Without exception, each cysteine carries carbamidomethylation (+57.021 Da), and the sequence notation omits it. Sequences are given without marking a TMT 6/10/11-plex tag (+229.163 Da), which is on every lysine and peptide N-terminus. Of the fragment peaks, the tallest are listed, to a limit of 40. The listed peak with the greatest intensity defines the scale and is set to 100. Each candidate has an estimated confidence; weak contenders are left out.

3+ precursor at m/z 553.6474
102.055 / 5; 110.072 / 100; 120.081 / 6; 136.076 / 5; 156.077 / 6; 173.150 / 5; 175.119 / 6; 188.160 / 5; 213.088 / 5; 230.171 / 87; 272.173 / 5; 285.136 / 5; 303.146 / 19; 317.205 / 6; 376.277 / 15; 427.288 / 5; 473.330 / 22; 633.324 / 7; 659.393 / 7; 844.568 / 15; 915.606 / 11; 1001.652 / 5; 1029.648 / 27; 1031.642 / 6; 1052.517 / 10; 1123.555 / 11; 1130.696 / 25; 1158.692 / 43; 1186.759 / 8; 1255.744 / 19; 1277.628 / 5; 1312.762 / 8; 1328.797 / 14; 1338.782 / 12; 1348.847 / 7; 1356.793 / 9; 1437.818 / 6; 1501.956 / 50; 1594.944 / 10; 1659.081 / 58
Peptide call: SGLKANEPTHF
Confidence in the match: confident, 99%
Close rivals: none in contention
Modified residues: only the fixed ones
Calculated monoisotopic mass: 1657.9194 Da
Intensity explained: 60%
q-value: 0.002
Source protein: Filamin-B (FLNB, O75369)
Protein positions: 755-765
Species: Homo sapiens
Neutral mass: 1657.920 Da
Cleavage: one end was not made by the enzyme
Order not shown by the fragments: G2-K4, H10-F11
Interpreted peaks: 102.055 (imm E); 110.072 (imm H); 120.081 (imm F); 230.171 (intact tag); 285.136 (y2-18); 303.146 (y2); 317.205 (b1); 844.568 (b4); 915.606 (b5); 1001.652 (a6); 1029.648 (b6); 1130.696 (a7); 1158.692 (b7); 1255.744 (b8); 1328.797 (a9); 1338.782 (b9-18); 1356.793 (b9)

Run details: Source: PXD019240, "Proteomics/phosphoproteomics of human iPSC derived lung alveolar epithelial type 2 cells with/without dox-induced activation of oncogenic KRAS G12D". Source organism: Homo sapiens. Recorded for this sample: strain: iPSC line with NKX2-1 GFP and SFTPC tdTomato reporters; material: iPSC-derived alveolar epithelial type 2 cells; genotype: doxycycline-inducible KRAS G12D in AAVS1; extract: whole proteome; tmt mix: doxycycline vs vehicle. The protein sample was treated with trypsin for digestion. Spectra were acquired on Q Exactive HF-X. Fragments with a clear isotope pattern were recalculated as singly charged ions.